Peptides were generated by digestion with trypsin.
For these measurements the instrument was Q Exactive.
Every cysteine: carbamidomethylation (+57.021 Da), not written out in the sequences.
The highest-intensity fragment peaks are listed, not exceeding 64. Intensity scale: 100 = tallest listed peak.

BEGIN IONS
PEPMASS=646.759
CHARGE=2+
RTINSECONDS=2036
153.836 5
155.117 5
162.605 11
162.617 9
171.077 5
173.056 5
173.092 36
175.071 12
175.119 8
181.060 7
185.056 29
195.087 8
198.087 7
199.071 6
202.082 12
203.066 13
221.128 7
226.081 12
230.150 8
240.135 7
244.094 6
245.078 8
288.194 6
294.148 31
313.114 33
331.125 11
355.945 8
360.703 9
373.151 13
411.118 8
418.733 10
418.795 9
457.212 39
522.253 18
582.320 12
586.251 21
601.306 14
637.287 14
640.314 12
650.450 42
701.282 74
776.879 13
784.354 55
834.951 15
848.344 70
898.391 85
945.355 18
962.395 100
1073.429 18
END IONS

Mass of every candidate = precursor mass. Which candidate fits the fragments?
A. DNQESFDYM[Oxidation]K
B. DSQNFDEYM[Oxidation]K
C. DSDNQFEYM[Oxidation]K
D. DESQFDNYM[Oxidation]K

Candidate B.

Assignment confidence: 0.99
Annotated peaks: {"175.071": "a2", "185.056": "b2-H2O", "203.066": "b2", "230.150": "y2-CH4SO", "245.078": "internal DE", "294.148": "y2", "313.114": "b3-H2O", "331.125": "b3", "457.212": "y3", "522.253": "y4-CH4SO", "586.251": "y4", "637.287": "y5-CH4SO", "701.282": "y5", "784.354": "y6-CH4SO", "848.344": "y6", "898.391": "y7-CH4SO", "945.355": "y7-NH3", "962.395": "y7", "1073.429": "y8-NH3"}